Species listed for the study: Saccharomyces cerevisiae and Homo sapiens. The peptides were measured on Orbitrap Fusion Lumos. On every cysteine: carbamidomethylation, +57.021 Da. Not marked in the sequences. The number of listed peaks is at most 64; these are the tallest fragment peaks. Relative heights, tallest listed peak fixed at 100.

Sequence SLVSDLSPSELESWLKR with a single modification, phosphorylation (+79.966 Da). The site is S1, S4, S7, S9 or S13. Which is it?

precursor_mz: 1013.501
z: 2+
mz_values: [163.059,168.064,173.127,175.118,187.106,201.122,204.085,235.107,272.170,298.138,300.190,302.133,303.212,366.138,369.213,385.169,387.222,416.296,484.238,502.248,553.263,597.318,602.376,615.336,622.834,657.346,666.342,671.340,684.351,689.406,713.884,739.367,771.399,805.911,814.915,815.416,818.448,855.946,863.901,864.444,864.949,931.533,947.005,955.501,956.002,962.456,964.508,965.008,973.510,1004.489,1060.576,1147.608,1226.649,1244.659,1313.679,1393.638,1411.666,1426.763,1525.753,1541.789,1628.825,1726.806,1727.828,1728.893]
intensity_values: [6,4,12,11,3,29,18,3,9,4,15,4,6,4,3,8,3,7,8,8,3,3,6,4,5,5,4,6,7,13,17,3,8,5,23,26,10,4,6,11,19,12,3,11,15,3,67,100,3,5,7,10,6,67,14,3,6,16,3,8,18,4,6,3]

Take y10^2 at 622.834, y9 at 1147.608 and y10 at 1244.659: this evidence fits S7 and not S9. Ion(s) b5 at 502.248, b6 at 615.336 and y11 at 1411.666: match for S7, no match for S4. S7 accounts for b2 at 201.122, b3 at 300.190 and b5 at 502.248, which S1 cannot do. The residue carrying it is S7: SLVSDLS[Phospho]PSELESWLKR.

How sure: confident
Assigned peaks: 965.008 -> p-H3PO4^2+i; 964.508 -> p-H3PO4^2; 1244.659 -> y10; 201.122 -> b2; 815.416 -> y14-H3PO4^2+i; 814.915 -> y14-H3PO4^2; 864.949 -> y15-H3PO4^2+i; 1628.825 -> y14-H3PO4; 713.884 -> y12-H3PO4^2; 1426.763 -> y12-H3PO4; 300.190 -> b3; 1313.679 -> y11-H3PO4; 689.406 -> y5; 931.533 -> y7; 173.127 -> a2; 175.118 -> y1; 864.444 -> y15-H3PO4^2; 1147.608 -> y9; 818.448 -> y6; 484.238 -> b5-H2O; 502.248 -> b5; 771.399 -> y13-H3PO4^2; 1541.789 -> y13-H3PO4; 1060.576 -> y8; 416.296 -> y3; 684.351 -> b7-H3PO4; 303.212 -> y2; 1411.666 -> y11; 1226.649 -> y10-H2O; 602.376 -> y4; 1727.828 -> y14+i; 863.901 -> y14^2; 657.346 -> y11-H3PO4^2; 1004.489 -> p-H2O^2; 622.834 -> y10^2; 1726.806 -> y14; 302.133 -> internal VSD; 615.336 -> b6; 1393.638 -> y11-H2O; 369.213 -> b4-H2O; 387.222 -> b4; 187.106 -> internal VS; 597.318 -> b6-H2O